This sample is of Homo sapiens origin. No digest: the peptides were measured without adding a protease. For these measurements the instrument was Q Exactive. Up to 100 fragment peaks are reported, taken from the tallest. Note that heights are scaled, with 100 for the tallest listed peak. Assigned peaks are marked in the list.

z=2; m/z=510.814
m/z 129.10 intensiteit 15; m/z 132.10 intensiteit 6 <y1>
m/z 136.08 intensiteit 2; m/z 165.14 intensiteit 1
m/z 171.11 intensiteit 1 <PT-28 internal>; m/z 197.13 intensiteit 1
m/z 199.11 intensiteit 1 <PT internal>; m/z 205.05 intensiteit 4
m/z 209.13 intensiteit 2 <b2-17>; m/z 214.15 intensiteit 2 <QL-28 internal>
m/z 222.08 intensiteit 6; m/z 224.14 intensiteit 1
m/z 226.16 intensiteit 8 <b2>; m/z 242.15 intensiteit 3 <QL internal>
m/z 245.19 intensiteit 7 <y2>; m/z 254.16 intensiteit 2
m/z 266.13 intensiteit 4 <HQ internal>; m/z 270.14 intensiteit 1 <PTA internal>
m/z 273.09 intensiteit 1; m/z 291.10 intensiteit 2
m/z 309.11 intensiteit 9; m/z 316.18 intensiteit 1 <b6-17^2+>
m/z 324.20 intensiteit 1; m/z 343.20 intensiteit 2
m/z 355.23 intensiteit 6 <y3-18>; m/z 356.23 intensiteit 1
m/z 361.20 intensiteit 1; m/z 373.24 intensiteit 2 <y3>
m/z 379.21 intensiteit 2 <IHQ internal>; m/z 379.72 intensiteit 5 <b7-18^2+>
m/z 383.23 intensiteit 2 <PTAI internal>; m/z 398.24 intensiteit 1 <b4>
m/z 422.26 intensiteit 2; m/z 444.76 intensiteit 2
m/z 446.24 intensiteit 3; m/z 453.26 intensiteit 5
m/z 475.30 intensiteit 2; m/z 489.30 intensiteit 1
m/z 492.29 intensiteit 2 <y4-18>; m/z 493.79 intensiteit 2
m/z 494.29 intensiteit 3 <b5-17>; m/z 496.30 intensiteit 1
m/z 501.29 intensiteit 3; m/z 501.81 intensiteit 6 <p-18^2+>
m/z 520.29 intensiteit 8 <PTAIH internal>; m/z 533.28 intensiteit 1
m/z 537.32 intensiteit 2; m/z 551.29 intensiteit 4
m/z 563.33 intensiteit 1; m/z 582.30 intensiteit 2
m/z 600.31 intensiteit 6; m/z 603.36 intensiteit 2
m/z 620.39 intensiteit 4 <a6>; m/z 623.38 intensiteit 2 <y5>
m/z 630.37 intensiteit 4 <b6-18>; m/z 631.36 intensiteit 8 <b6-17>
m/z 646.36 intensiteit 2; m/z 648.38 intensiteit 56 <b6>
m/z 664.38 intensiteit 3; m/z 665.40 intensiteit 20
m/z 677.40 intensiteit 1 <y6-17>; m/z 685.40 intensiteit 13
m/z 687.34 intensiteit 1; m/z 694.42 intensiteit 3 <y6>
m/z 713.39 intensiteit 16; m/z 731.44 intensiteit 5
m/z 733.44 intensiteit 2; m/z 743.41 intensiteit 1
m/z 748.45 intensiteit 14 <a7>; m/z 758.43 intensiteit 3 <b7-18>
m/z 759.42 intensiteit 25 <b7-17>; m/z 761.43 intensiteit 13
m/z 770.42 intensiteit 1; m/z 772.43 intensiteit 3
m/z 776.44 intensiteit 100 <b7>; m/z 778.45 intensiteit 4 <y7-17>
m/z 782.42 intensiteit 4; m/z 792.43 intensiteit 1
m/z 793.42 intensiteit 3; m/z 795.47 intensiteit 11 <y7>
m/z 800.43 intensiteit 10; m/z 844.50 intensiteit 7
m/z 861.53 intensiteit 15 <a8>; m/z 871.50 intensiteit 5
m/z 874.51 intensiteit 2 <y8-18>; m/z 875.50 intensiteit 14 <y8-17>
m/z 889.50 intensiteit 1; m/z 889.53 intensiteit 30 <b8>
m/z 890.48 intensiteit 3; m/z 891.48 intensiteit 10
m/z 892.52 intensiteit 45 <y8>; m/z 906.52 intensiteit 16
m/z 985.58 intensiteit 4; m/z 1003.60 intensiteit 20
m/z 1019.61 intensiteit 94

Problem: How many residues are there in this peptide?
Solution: A total of 9 residues.

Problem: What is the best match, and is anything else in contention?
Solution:
1. KPTAIHQLL (prob. 99%)

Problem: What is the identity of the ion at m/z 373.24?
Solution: What appears at m/z 373.24 is y3, namely the last 3 residues (QLL), charge 1+.

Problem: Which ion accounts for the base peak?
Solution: Identity of m/z 776.44: b7 - the first 7 residues (KPTAIHQ), charge 1+.

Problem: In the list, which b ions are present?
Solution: b2, b4, b6, b7 and b8.

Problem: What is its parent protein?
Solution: KAT8 regulatory NSL complex subunit 3 (KANSL3, Q9P2N6), residues 822 to 830.